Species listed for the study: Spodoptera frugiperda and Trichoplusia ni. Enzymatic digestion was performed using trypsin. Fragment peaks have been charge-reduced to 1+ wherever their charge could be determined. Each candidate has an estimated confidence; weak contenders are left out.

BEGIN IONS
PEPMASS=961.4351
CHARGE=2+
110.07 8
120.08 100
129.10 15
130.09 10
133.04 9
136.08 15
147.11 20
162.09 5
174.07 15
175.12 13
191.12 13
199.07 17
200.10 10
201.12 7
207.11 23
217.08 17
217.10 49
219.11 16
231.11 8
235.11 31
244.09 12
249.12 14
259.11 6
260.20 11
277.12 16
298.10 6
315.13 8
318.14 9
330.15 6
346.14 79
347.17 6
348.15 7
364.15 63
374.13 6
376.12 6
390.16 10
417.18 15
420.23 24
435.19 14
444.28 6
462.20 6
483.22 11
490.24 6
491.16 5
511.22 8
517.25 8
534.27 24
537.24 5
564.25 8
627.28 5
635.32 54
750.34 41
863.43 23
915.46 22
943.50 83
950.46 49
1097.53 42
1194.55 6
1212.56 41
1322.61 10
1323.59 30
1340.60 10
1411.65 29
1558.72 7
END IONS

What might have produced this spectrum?
FSEFAQDFSLDTNC(cam)LK, probability 0.99

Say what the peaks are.
* 120.08 = immonium F
* 346.14 = b3-H2O+
* 364.15 = b3+
* 635.32 = y5+
* 950.46 = y8+
* 217.10 = b2-H2O+
* 1097.53 = y9+
* 1212.56 = y10+
* 750.34 = y6+
* 235.11 = b2+
* 1323.59 = y11-NH3+
* 1411.65 = y12+
* 420.23 = y3+
* 534.27 = y4+
* 863.43 = y7+
* 207.11 = a2+
* 147.11 = y1+
* 199.07 = int. SE-H2O
* 217.08 = int. SE
* 219.11 = int. FA
* 277.12 = int. EF
* 129.10 = y1-H2O+
* 249.12 = int. EF-CO
* 435.19 = int. SEFA
* 191.12 = int. FA-CO
* 244.09 = int. QD
* 260.20 = y2+
* 483.22 = a4+
* 200.10 = int. AQ
* 1340.60 = y11+
* 130.09 = y1-NH3+
* 1322.61 = y11-H2O+
* 133.04 = immonium C(cam)
* 315.13 = int. AQD
* 564.25 = b5-H2O+
* 511.22 = b4+
* 517.25 = y4-NH3+
* 348.15 = int. EFA
* 1558.72 = y13+
* 201.12 = int. SL
* 330.15 = int. EFA-H2O
* 462.20 = int. FAQD
* 347.17 = int. FAQ
* 1194.55 = y10-H2O+
* 259.11 = int. EF-H2O
* 491.16 = int. DTNC(cam)

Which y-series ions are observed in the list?
y1, y2, y3, y4, y5, y6, y7, y8, y9, y10, y11, y12 and y13.

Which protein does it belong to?
Luciferin 4-monooxygenase (SFRICE_012979, A0A2H1VTI1, Spodoptera frugiperda), residues 191 to 206 (not unique: other genes encoding it, 1).